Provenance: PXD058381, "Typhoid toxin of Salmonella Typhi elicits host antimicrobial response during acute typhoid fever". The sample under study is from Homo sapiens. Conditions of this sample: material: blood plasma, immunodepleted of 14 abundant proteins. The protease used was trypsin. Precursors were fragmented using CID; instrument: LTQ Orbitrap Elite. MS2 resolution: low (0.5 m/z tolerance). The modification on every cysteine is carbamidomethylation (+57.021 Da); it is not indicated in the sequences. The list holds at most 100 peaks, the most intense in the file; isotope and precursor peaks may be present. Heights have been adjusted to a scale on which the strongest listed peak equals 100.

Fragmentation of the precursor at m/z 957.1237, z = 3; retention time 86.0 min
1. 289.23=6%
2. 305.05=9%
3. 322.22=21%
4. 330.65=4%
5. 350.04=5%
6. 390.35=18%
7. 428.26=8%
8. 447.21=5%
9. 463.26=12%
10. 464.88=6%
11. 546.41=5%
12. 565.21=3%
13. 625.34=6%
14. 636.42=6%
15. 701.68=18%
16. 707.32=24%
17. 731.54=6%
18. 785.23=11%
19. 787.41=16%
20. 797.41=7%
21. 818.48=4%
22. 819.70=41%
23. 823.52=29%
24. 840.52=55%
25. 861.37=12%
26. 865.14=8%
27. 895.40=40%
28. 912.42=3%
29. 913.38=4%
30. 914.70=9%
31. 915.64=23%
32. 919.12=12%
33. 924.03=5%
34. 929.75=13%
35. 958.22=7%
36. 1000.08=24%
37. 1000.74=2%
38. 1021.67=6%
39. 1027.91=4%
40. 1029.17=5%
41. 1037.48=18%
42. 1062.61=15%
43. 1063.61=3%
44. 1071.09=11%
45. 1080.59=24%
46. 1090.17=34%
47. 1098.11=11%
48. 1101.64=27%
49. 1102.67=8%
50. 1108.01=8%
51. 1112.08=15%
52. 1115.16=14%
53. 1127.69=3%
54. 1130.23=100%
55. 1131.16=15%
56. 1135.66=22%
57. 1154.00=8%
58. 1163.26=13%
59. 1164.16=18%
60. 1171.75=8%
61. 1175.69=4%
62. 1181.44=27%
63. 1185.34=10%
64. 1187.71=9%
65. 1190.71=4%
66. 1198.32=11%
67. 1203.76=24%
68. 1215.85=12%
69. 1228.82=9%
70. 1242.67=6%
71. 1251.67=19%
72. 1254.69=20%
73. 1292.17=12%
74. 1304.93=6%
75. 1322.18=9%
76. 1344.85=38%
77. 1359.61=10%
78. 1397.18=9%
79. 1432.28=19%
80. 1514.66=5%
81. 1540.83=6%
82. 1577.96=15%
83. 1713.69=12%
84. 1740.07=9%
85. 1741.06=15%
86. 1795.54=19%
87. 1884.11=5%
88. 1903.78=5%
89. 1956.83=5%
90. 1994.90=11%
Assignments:
| m/z | ion |
|---|---|
| 322.22 | a2 |
| 350.04 | b2 |
| 463.26 | b3 |
| 546.41 | y5 |
| 731.54 | y7 |
| 818.48 | b14²⁺ |
| 819.70 | y15-H2O²⁺ |
| 840.52 | y23³⁺ |
| 1027.91 | y19²⁺ |
| 1098.11 | b19²⁺ |
| 1101.64 | y20²⁺ |
| 1130.23 | y21²⁺ |
| 1203.76 | y22²⁺ |
| 1540.83 | y14 |
| 1884.11 | y17 |
Suggested sequence: WYLFGM[Oxidation]GNEVDVHAAFFHGQALTNK with an M+1 precursor
Probability correct: 0.85
Theoretical neutral mass: 2867.3490 Da
Share of listed intensity explained: 26%
Bonds covered: 11 of 24
Protein's organism: Homo sapiens